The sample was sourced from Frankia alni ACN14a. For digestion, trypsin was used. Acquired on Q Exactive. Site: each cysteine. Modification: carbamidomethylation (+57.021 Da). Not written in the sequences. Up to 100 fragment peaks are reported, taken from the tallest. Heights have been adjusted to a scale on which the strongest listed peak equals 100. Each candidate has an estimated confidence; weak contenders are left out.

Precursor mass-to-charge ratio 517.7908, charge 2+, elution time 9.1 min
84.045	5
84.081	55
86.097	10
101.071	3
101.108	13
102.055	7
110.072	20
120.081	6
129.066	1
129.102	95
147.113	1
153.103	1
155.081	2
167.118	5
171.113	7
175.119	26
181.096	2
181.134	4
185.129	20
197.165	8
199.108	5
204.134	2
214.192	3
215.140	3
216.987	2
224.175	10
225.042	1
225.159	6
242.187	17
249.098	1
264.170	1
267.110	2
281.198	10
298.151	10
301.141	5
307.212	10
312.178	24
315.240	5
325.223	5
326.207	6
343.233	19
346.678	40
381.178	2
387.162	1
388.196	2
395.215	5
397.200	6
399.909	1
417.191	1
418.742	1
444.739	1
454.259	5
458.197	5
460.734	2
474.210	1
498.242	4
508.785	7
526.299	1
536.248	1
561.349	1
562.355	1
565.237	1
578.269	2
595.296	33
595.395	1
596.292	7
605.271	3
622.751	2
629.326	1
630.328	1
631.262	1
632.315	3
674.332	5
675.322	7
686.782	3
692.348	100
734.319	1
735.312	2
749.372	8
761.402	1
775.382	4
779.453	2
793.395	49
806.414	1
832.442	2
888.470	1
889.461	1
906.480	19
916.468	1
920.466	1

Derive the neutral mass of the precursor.
First m/z − 1.00728, then × 2: 1033.567 Da.

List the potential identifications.
KLTPPGEHR
Reliability: 99%

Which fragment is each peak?
imm. E-H2O at 84.045; imm. K-NH3 at 84.081; imm. L/I at 86.097; a1 at 101.108; imm. E at 102.055; imm. H at 110.072; internal-PG at 155.081; internal-TP-CO at 171.113; y1 at 175.119; internal-TP-H2O at 181.096; internal-TP at 199.108; a2 at 214.192; internal-LT at 215.140; b2-H2O at 224.175; b2-NH3 at 225.159; b2 at 242.187; internal-EH-H2O at 249.098; internal-EH at 267.110; y5++ at 298.151; y2 at 312.178; a3 at 315.240; b3-H2O at 325.223; b3-NH3 at 326.207; b3 at 343.233; y6++ at 346.678; internal-PPGE at 381.178; y7-H2O++ at 388.196; y7++ at 397.200; y8-H2O++ at 444.739; y4 at 498.242; prec-H2O++ at 508.785; y5-NH3 at 578.269; y5 at 595.296; y6-H2O at 674.332; y6-NH3 at 675.322; y6 at 692.348; y7-H2O at 775.382; y7 at 793.395; y8-H2O at 888.470; y8-NH3 at 889.461; y8 at 906.480

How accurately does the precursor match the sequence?
Against the calculated m/z of 517.7907, the error is +0.2 ppm.

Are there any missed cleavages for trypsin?
Cleavage was missed after K1, for a total of 1.